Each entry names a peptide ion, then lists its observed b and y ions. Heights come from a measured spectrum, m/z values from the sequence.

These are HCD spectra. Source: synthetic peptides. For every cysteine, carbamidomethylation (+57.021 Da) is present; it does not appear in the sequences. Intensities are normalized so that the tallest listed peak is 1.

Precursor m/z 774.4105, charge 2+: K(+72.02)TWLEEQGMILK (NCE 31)
[147.113,0.775] y1
[260.197,0.456] y2
[302.171,0.922] b2
[373.281,0.137] y3
[430.213,0.106] b6(2+)
[488.250,0.506] b3
[504.321,0.058] y4
[561.343,0.208] y5
[588.274,0.064] b9(2+)
[601.334,0.547] b4
[674.352,0.073] y11(2+)
[689.401,0.340] y6
[818.444,0.510] y7
[859.420,0.077] b6
[947.487,0.970] y8
[987.478,0.060] b7
[1060.571,1.000] y9
[1246.650,0.563] y10
[1347.698,0.318] y11

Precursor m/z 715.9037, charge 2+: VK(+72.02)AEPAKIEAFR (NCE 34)
[175.119,0.173] y1
[300.192,0.453] b2
[371.229,0.254] b3
[382.227,0.011] y6(2+)
[393.224,0.079] y3
[417.745,0.012] y7(2+)
[466.272,0.109] y8(2+)
[500.271,0.075] b4
[522.267,0.045] y4
[530.793,0.022] y9(2+)
[566.311,0.041] y10(2+)
[635.351,0.093] y5
[666.370,0.237] y11(2+)
[763.446,0.062] y6
[834.483,0.071] y7
[931.536,1.000] y8
[1060.579,0.230] y9
[1131.616,0.795] y10
[1331.732,0.030] y11

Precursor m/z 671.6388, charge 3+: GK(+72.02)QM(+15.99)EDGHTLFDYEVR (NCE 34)
[175.119,0.698] y1
[258.145,0.726] b2
[274.187,0.658] y2
[386.203,0.170] b3
[403.230,0.086] y3
[566.293,0.713] y4
[618.804,0.083] y10(2+)
[681.320,0.342] y5
[740.839,0.075] y12(2+)
[814.357,0.142] y13(2+)
[828.389,1.000] y6
[870.365,0.375] b14(2+)
[941.473,0.596] y7
[1042.520,0.904] y8
[1236.601,0.207] y10
[1480.670,0.077] y12

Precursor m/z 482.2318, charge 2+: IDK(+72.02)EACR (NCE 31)
[175.119,0.815] y1
[229.118,1.000] b2
[429.234,0.587] b3
[558.277,0.085] b4
[629.314,0.013] b5
[789.345,0.003] b6
[850.372,0.004] y6

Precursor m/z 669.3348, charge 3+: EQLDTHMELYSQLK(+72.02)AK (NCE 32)
[147.113,0.709] y1
[218.150,0.239] y2
[258.108,0.345] b2
[371.193,0.277] b3
[373.724,0.040] y6(2+)
[418.266,0.688] y3
[428.187,0.141] b7(2+)
[455.256,0.037] y7(2+)
[492.708,0.048] b8(2+)
[531.350,0.384] y4
[549.250,0.077] b9(2+)
[576.319,0.086] y9(2+)
[587.267,0.083] b5
[710.369,0.095] y11(2+)
[746.441,1.000] y6
[760.893,0.152] y12(2+)
[818.406,0.144] y13(2+)
[855.367,0.100] b7
[874.948,0.148] y14(2+)
[909.504,0.397] y7
[938.977,0.029] y15(2+)
[984.409,0.073] b8
[1022.588,0.237] y8
[1097.493,0.024] b9
[1151.631,0.142] y9
[1282.671,0.020] y10
[1347.589,0.023] b11
[1588.731,0.015] b13

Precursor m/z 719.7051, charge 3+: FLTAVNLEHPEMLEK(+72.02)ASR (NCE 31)
[175.119,0.128] y1
[261.160,0.700] b2
[331.677,0.005] y5(2+)
[333.188,0.095] y3
[362.207,0.184] b3
[433.245,0.039] b4
[518.261,0.007] y8(2+)
[532.313,0.024] b5
[533.304,0.140] y4
[566.787,0.189] y9(2+)
[626.322,0.149] b11(2+)
[635.316,0.204] y10(2+)
[662.347,0.110] y5
[699.838,0.087] y11(2+)
[748.384,0.029] b13(2+)
[756.380,0.114] y12(2+)
[759.440,0.003] b7
[775.431,0.075] y6
[813.401,0.409] y13(2+)
[862.935,0.433] y14(2+)
[898.454,0.290] y15(2+)
[906.471,0.084] y7
[948.978,1.000] y16(2+)
[1005.520,0.082] y17(2+)
[1025.542,0.015] b9
[1035.514,0.069] y8
[1132.567,0.944] y9
[1269.626,0.302] y10
[1382.677,0.001] b12
[1398.668,0.082] y11
[1511.752,0.020] y12
[1625.795,0.036] y13

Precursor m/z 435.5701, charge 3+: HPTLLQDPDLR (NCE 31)
[175.119,0.202] y1
[235.119,0.746] b2
[250.645,0.464] y4(2+)
[281.671,0.061] b5(2+)
[288.203,0.974] y2
[308.158,0.050] y5(2+)
[336.167,0.114] b3
[345.700,0.002] b6(2+)
[372.188,0.007] y6(2+)
[403.230,0.211] y3
[428.730,0.010] y7(2+)
[449.251,0.515] b4
[485.272,0.015] y8(2+)
[500.283,1.000] y4
[509.254,0.001] b9(2+)
[562.335,0.409] b5
[615.310,0.334] y5
[690.393,0.075] b6
[743.368,0.127] y6
[805.420,0.069] b7
[969.536,0.003] y8

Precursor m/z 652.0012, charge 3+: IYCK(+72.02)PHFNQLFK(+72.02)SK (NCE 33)
[147.113,0.312] y1
[234.145,0.330] y2
[277.155,0.282] b2
[434.261,0.369] y3
[581.329,0.305] y4
[610.825,0.335] y9(2+)
[659.351,0.683] y10(2+)
[694.413,0.143] y5
[759.409,0.246] y11(2+)
[936.515,0.242] y7
[1083.583,0.350] y8
[1220.642,0.161] y9
[1317.695,1.000] y10

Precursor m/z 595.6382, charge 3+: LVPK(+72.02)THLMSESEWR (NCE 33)
[175.119,0.435] y1
[213.160,0.242] b2
[361.198,0.372] y2
[490.241,0.053] y3
[577.273,0.247] y4
[587.769,0.080] y9(2+)
[638.293,0.099] y10(2+)
[706.315,0.161] y5
[738.351,0.211] y11(2+)
[786.877,1.000] y12(2+)
[793.348,0.725] y6
[924.388,0.678] y7
[1037.472,0.385] y8
[1174.531,0.239] y9
[1275.579,0.409] y10
[1475.695,0.018] y11

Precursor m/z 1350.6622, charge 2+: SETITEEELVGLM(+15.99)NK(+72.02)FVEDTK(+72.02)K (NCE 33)
[217.082,1.000] b2
[318.130,0.823] b3
[563.304,0.700] y4
[692.346,0.933] y5
[791.415,0.865] y6
[938.483,0.750] y7